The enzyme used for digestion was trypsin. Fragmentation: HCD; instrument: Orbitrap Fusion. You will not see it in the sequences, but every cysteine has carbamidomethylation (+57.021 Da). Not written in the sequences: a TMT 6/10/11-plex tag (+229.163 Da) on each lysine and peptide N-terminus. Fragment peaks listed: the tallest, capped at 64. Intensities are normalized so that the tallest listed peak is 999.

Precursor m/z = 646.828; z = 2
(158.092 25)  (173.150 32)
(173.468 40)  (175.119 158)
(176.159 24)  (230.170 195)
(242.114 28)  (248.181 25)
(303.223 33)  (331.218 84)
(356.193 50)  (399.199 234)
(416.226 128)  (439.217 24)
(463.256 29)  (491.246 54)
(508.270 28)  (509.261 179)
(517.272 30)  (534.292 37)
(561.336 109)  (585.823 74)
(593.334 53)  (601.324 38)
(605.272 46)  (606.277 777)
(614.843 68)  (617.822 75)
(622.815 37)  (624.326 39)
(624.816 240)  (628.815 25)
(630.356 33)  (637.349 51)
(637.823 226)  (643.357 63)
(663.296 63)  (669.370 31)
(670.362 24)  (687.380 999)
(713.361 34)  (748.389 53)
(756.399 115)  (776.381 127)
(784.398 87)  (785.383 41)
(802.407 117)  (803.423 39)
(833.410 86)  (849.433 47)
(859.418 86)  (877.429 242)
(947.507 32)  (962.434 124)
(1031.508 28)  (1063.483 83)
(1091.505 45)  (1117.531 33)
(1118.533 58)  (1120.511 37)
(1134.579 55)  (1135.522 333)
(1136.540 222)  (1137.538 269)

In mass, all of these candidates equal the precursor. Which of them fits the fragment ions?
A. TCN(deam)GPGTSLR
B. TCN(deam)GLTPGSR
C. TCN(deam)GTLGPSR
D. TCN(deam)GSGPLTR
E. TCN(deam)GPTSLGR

Option: B; peptide: TCN(deam)GLTPGSR.

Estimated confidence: 99%
Peak labels:
158.092  y1-NH3
175.119  y1
230.170  whole tag
242.114  int(PGS)
303.223  a1
331.218  b1
399.199  y4-NH3
416.226  y4
463.256  a2
491.246  b2
517.272  y5
606.277  b3
630.356  y6
637.823  parent-H2O++
663.296  b4
669.370  y7-H2O
687.380  y7
748.389  a5
776.381  b5
784.398  y8-H2O
785.383  y8-NH3
802.407  y8
849.433  a6
859.418  b6-H2O
877.429  b6
962.434  y9
1031.508  b8
1118.533  b9